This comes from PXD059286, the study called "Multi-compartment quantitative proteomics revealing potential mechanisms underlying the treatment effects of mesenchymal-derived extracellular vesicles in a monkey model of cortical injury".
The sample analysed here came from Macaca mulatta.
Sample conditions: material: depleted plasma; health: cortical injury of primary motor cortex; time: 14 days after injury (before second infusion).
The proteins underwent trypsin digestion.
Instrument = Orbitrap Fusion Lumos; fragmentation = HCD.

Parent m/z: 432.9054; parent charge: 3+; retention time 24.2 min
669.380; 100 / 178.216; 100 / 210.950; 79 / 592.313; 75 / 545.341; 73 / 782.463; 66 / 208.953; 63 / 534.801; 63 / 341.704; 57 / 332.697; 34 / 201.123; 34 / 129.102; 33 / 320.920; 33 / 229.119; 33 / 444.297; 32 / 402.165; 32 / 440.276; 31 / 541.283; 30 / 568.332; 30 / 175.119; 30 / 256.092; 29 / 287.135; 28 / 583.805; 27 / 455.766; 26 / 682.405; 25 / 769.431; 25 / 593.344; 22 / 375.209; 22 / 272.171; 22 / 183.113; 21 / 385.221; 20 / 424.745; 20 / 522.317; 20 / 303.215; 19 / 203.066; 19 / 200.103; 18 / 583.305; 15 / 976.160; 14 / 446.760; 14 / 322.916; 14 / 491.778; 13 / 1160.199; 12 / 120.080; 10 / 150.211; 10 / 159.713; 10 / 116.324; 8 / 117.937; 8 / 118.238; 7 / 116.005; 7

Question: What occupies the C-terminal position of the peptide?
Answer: It is lysine (K).

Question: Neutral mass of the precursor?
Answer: Subtract 1.00728 from the m/z and multiply the result by 3: 1295.694 Da.

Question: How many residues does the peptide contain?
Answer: A total of 11 residues.

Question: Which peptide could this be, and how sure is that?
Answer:
* LDSAQITQHRK, 99%

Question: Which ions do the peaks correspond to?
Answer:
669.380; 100 y5 / 178.216; 100 ? / 210.950; 79 ? / 592.313; 75 y10²⁺ / 545.341; 73 ? / 782.463; 66 y6 / 208.953; 63 ? / 534.801; 63 y9²⁺ / 341.704; 57 ? / 332.697; 34 ? / 201.123; 34 a2 / 129.102; 33 y1-H2O / 320.920; 33 ? / 229.119; 33 b2 / 444.297; 32 ? / 402.165; 32 internal-DSAQ / 440.276; 31 y3 / 541.283; 30 ? / 568.332; 30 y4 / 175.119; 30 ? / 256.092; 29 ? / 287.135; 28 internal-SAQ / 583.805; 27 y10-NH3²⁺ / 455.766; 26 y7²⁺ / 682.405; 25 ? / 769.431; 25 ? / 593.344; 22 ? / 375.209; 22 ? / 272.171; 22 ? / 183.113; 21 ? / 385.221; 20 ? / 424.745; 20 ? / 522.317; 20 ? / 303.215; 19 y2 / 203.066; 19 ? / 200.103; 18 ? / 583.305; 15 y10-H2O²⁺ / 976.160; 14 ? / 446.760; 14 y7-H2O²⁺ / 322.916; 14 ? / 491.778; 13 ? / 1160.199; 12 ? / 120.080; 10 ? / 150.211; 10 ? / 159.713; 10 ? / 116.324; 8 ? / 117.937; 8 ? / 118.238; 7 ? / 116.005; 7 ?

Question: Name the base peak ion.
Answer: The peak at m/z 669.380 is assigned to y5, which represents the last 5 residues (TQHRK), charge 1+.

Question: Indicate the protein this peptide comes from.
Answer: C4b-binding protein alpha chain (EGK_01711, G7MEQ0), residues 443 to 453 (not unique: other genes encoding it, 1).

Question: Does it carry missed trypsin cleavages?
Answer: Yes, 1; the enzyme did not cut after R10.

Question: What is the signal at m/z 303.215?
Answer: The annotation at m/z 303.215 is y2, which stands for the last 2 residues (RK), charge 1+.